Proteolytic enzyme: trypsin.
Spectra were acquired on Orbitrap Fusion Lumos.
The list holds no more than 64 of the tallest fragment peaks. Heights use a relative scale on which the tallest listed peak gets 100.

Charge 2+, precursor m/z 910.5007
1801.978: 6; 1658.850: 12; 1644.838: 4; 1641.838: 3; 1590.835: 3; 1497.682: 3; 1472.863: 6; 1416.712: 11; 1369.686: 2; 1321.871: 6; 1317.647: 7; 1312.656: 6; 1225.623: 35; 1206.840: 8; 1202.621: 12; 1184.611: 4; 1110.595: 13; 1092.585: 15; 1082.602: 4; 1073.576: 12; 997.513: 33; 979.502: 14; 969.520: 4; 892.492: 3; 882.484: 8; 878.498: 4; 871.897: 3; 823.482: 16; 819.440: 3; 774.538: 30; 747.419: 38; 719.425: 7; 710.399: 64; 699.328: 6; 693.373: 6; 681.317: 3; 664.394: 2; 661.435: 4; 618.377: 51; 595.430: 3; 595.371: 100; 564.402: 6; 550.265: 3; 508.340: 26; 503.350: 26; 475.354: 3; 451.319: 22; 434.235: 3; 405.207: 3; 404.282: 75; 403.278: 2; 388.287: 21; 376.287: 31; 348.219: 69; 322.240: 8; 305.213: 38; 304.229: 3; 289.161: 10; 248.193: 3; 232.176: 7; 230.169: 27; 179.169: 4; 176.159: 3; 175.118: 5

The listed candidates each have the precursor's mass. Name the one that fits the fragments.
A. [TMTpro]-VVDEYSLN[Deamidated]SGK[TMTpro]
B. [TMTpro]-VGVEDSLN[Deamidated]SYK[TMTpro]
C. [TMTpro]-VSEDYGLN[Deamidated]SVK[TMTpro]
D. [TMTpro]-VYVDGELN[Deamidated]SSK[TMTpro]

A. How many b and y ions match? 18 for A, 4 for B, 4 for C and 4 for D.

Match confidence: 99%
Fragment annotation:
cleaved tag: 305.213
a(1): 376.287
b(1): 404.282
y(1): 451.319
a(2): 475.354
b(2): 503.350
y(2): 508.340
y(3): 595.371
b(3): 618.377
y(4)-NH3: 693.373
y(4): 710.399
a(4): 719.425
b(4): 747.419
y(5): 823.482
a(6): 969.520
b(6)-H2O: 979.502
b(6): 997.513
y(7): 1073.576
a(7): 1082.602
b(7)-H2O: 1092.585
b(7): 1110.595
y(8)-H2O: 1184.611
y(8): 1202.621
b(8): 1225.623
b(9): 1312.656
y(9): 1317.647
b(10): 1369.686
y(10): 1416.712